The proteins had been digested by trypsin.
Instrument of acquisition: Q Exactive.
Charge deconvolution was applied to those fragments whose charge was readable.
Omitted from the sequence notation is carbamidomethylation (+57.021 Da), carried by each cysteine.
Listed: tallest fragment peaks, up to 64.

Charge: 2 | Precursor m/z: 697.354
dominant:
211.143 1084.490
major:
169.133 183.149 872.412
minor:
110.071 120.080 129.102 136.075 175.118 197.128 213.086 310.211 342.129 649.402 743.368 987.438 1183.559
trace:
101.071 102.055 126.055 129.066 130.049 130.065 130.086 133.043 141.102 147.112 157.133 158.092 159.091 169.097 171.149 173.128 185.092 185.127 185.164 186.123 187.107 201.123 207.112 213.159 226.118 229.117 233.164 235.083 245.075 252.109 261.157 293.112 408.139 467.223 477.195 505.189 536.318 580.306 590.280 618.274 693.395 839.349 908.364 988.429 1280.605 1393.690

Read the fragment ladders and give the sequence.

The precursor, m/z 697.354 with charge state 2+, has neutral mass 1392.693 Da.

For the y series, read from the C-terminus and start from water plus a proton (19.018):
y1 175.118: +156.100 = R
y3 467.223: +292.105 = a gap consistent with E + Y
y4 580.306: +113.083 = L/I
y5 743.368: +163.062 = Y
y6 872.412: +129.044 = E
y7 987.438: +115.026 = D
y8 1084.490: +97.052 = P
y9 1183.559: +99.069 = V
y10 1280.605: +97.046 = P
Beyond the last y ion, up to the whole peptide (MH+): 113.10 = L/I

Starting from a proton (1.007), the b series reads from the N-terminus:
b2 211.143: +210.136 = a gap consistent with L/I + P
b3 310.211: +99.068 = V

Together the steps give LPVPDEYL(292.105 Da)R, with each open stretch written as its mass. L = Leu or Ile.

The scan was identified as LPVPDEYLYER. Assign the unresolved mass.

292.105 Da is YE, whose residues add up to 292.106.
The peptide's calculated mass is 1392.693 Da.

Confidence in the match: 99%
Explained peaks: {"immonium E": 102.055, "immonium Y": 136.075, "y1-NH3+": 158.092, "internal-PV-CO": 169.133, "y1+": 175.118, "a2+": 183.149, "internal-PD-CO": 185.092, "internal-PV": 197.128, "b2+": 211.143, "internal-PD": 213.086, "internal-DE": 245.075, "internal-EY": 293.112, "b3+": 310.211, "internal-PDE": 342.129, "internal-DEY": 408.139, "y3+": 467.223, "internal-PDEY": 505.189, "y4+": 580.306, "internal-PDEYL": 618.274, "y5+": 743.368, "y6+": 872.412, "y7+": 987.438, "y8+": 1084.490, "y9+": 1183.559, "y10+": 1280.605, "prec+": 1393.690}